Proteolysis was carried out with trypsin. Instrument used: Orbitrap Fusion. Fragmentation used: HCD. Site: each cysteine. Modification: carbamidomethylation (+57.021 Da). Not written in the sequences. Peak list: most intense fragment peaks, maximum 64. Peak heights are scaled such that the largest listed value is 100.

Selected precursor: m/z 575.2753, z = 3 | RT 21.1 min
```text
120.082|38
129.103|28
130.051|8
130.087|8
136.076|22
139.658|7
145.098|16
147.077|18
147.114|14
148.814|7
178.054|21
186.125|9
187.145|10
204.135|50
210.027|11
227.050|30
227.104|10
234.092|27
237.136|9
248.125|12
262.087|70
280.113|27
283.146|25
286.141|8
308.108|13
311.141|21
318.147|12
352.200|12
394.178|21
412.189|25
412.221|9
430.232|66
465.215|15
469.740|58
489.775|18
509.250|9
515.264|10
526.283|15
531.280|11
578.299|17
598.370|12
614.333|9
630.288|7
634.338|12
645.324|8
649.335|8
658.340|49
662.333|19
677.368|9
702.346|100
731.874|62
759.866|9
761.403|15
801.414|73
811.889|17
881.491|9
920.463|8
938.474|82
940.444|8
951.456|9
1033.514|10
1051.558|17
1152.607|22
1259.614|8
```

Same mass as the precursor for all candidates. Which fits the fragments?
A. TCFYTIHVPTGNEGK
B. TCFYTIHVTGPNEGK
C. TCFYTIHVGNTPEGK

C

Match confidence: 99%
Peaks accounted for: {"147.114": "y1", "204.135": "y2", "430.232": "y4", "531.280": "y5", "645.324": "y6", "702.346": "y7", "801.414": "y8", "938.474": "y9", "469.740": "y9^2+", "1051.558": "y10", "526.283": "y10^2+", "1152.607": "y11", "658.340": "y12^2+", "731.874": "y13^2+", "811.889": "y14^2+", "262.087": "b2", "129.103": "y1-H2O", "130.087": "y1-NH3", "186.125": "y2-H2O", "412.221": "y4-H2O", "920.463": "y9-H2O", "649.335": "y12-H2O^2+", "234.092": "a2", "227.104": "PE internal", "237.136": "HV internal", "280.113": "CF-CO internal", "283.146": "FY-CO internal", "308.108": "CF internal", "311.141": "FY internal", "352.200": "TIH internal", "394.178": "FYT-H2O internal", "412.189": "FYT internal", "515.264": "YTIH internal", "120.082": "immonium F", "136.076": "immonium Y"}